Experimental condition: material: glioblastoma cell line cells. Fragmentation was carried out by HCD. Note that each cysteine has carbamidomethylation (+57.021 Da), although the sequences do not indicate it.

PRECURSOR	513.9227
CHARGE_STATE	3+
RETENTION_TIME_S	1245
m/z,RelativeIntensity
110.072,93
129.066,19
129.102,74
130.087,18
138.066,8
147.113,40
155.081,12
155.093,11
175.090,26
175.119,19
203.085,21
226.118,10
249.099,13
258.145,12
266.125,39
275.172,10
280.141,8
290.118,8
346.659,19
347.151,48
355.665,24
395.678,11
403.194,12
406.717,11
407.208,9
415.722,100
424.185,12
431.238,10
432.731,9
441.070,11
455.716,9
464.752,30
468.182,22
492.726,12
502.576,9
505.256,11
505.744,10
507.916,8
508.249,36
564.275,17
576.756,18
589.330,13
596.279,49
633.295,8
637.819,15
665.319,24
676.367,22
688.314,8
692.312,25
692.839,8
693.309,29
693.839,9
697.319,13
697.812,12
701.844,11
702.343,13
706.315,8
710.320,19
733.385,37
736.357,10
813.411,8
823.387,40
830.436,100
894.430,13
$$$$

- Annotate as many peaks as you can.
  147.113 -> y1, 275.172 -> y2, 589.330 -> y5, 676.367 -> y6, 733.385 -> y7, 830.436 -> y8, 415.722 -> y8 2+, 637.819 -> y12 2+, 701.844 -> y13 2+, 266.125 -> b2, 468.182 -> b4, 596.279 -> b5, 710.320 -> b6, 355.665 -> b6 2+, 576.756 -> b11 2+, 633.295 -> b12 2+, 697.319 -> b13 2+, 129.102 -> y1-H2O, 130.087 -> y1-NH3, 258.145 -> y2-NH3, 813.411 -> y8-NH3, 406.717 -> y8-H2O 2+, 407.208 -> y8-NH3 2+, 692.839 -> y13-H2O 2+, 249.099 -> b2-NH3, 692.312 -> b6-H2O, 346.659 -> b6-H2O 2+, 347.151 -> b6-NH3 2+, 395.678 -> b7-NH3 2+, 424.185 -> b8-NH3 2+, 688.314 -> b13-H2O 2+, 507.916 -> p-H2O 3+, 508.249 -> p-NH3 3+, 155.081 -> internal-PG, 110.072 -> imm H, 702.343 -> y13 2+ iso1

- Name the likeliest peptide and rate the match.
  {"HQSDKNPGSSNLQK": 0.99}
Probably co-isolated: MASATSSSQR, 2+, precursor 513.24. Ions: 175.119 -> y1, 203.085 -> b2, 290.118 -> b3, 564.275 -> y5, 665.319 -> y6, 736.357 -> y7, 823.387 -> y8, 894.430 -> y9